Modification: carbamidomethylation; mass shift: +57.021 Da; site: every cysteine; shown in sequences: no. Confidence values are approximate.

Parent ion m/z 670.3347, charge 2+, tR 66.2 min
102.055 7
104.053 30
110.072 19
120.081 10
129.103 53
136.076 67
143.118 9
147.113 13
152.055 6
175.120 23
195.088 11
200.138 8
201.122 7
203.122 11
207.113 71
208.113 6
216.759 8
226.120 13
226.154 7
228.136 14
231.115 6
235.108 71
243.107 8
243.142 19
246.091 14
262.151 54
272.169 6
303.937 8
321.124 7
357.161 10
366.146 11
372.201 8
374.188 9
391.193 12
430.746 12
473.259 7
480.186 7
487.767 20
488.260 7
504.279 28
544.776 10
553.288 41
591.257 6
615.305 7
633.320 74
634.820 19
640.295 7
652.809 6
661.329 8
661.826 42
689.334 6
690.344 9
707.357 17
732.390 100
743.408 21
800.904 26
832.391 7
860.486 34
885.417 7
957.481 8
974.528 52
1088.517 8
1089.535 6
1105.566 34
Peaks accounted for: y1 +R 175.12; y2 +S 262.15; y3 +E 391.19; y4 +L 504.28; y5 +E 633.32; y6 +V 732.39; y7 +K 860.49; y7++ 430.75; y8 +N 974.53; y8++ 487.77; y9 +M 1105.57; y9++ 553.29; y10++ +Y 634.82; b2 +AY 235.11; b3 +M 366.15; b6 +NKV 707.36; y5-H2O 615.31; y9-NH3++ 544.78; b5-NH3 591.26; a2 207.11; parent-H2O++ 661.33; parent-NH3++ 661.83; internal MN 246.09; internal MNK 374.19; imm(E) 102.06; imm(M) 104.05; imm(Y) 136.08
Proposed sequence: AYMNKVELESR 0.99
Mods: none
Elemental formula: C57H94N16O19S
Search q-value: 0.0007
Observed mass: 1338.655 Da
Residues whose order the peaks leave open: none

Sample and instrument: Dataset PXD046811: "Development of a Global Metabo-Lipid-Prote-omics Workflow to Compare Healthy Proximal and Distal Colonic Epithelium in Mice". Derived from Mus musculus. Sample conditions: genotype: wild type; health: healthy. The sample was digested using trypsin. Fragmentation was carried out by HCD, with Q Exactive HF-X as the instrument.